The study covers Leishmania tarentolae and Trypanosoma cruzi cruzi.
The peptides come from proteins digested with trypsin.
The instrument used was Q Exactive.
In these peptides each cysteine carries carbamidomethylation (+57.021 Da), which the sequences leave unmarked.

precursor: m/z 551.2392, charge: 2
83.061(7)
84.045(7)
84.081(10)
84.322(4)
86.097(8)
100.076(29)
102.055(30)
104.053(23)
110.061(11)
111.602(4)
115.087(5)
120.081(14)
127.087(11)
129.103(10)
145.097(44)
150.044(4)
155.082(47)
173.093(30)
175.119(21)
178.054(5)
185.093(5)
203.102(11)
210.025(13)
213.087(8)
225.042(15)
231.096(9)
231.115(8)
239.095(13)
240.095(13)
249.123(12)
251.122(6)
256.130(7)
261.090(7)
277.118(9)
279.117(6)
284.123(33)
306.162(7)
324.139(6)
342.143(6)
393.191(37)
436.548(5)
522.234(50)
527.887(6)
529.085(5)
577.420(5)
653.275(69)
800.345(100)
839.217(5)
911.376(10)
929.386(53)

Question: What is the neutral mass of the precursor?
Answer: The value is 1100.464 Da, the product of (m/z − 1.00728) and 2.

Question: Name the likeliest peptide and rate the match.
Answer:
* ATEFMESMR, 99%

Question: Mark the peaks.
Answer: 175.119: y1 +R; 306.162: y2 +M; 393.191: y3 +S; 522.234: y4 +E; 653.275: y5 +M; 800.345: y6 +F; 929.386: y7 +E; 173.093: b2 +AT; 911.376: y7-H2O; 155.082: b2-H2O; 284.123: b3-H2O; 145.097: a2; 203.102: int(TE-CO); 213.087: int(TE-H2O); 231.096: int(TE); 249.123: int(EF-CO); 251.122: int(FM-CO); 261.090: int(ME); 277.118: int(EF); 279.117: int(FM); 84.045: Imm-E-H2O; 102.055: Imm-E; 104.053: Imm-M; 120.081: Imm-F

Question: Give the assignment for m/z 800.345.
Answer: It is y6 at m/z 800.345: the last 6 residues (FMESMR), charge 1+.

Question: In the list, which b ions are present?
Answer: b2.